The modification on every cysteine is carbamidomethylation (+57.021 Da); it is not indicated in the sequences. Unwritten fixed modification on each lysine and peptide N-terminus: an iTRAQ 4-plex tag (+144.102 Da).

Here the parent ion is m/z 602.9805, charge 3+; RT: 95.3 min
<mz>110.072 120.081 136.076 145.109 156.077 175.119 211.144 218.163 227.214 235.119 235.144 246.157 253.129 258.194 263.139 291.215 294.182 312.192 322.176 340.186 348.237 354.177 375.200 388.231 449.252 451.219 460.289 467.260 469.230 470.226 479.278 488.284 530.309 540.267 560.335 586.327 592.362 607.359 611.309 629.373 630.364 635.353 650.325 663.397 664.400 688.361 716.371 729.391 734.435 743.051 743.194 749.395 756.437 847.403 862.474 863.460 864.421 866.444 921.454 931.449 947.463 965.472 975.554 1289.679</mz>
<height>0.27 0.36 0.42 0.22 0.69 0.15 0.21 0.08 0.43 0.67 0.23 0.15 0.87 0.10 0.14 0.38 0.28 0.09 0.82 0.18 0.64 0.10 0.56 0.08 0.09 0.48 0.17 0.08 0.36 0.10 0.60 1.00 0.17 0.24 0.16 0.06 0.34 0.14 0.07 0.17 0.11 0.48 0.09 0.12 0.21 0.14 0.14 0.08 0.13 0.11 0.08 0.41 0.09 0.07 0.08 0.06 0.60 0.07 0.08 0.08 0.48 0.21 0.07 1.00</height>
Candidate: TELFNDTIYVLTPH (confidence 0.90)
PTMs: only the fixed ones | Error: -6.9 ppm | Matched intensity: 52% | Bonds covered: 12 of 13 | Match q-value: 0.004 | Neutral mass: 1805.920 Da | Termini: one end was not made by the enzyme
Fragment annotation: y1 at 156.077; y2 at 253.129; y3 at 354.177; y4 at 467.260; y6 at 729.391; b1 at 246.157; b2 at 375.200; b3 at 488.284; b4 at 635.353; b5 at 749.395; b6 at 864.421; b7 at 965.472; y2-H2O at 235.119; y4-H2O at 449.252; b6-NH3 at 847.403; b7-H2O at 947.463; a1 at 218.163; a3 at 460.289; a4 at 607.359; int YV-CO at 235.144; int YV at 263.139; int LTP-H2O at 294.182; int LTP at 312.192; imm. H at 110.072; imm. F at 120.081; imm. Y at 136.076; whole tag at 145.109

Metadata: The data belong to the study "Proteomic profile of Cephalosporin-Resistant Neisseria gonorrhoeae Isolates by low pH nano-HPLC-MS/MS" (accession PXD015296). The analysed material came from Neisseria gonorrhoeae. The sample: material: cells; medium: GC agar; time: 20 h growth; extract: whole-cell lysate, tryptic peptides; itraq channels: reference strain ATCC 49226 (114) and three cephalosporin-resistant clinical isolates (115, 116, 117). The digestion used trypsin. The instrument was Q Exactive.